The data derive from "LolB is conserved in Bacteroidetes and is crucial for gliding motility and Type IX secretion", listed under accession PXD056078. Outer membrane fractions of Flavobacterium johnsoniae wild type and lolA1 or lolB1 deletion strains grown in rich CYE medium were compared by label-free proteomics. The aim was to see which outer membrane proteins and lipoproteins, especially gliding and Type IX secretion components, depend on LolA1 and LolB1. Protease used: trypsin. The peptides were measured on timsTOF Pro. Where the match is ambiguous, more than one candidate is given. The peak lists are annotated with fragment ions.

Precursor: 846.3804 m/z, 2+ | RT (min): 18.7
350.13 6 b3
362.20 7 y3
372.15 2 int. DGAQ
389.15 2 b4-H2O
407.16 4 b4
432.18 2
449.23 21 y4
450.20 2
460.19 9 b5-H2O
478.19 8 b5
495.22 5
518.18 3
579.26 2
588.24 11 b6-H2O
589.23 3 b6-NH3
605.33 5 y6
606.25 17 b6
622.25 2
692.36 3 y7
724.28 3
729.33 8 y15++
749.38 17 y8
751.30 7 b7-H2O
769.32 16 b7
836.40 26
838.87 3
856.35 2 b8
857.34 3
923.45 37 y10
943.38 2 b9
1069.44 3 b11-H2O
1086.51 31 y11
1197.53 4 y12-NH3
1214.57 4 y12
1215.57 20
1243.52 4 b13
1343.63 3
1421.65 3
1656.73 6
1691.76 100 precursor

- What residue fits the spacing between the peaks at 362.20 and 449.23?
  The two peaks differ by 87.03; this matches serine (S), residue mass 87.03.

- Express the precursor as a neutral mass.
  Applying (m/z − 1.00728) × 2 yields 1690.746 Da.

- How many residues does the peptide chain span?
  The peptide has 17 residues.

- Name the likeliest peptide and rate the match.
  * SFDGAQYSSGSGVSSQK | very strong

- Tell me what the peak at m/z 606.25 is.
  The ion b6 gives the peak at m/z 606.25; it corresponds to the first 6 residues (SFDGAQ), charge 1+.

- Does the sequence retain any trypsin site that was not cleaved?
  Zero.

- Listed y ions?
  y3, y4, y6, y7, y8, y10, y11, y12 and y15.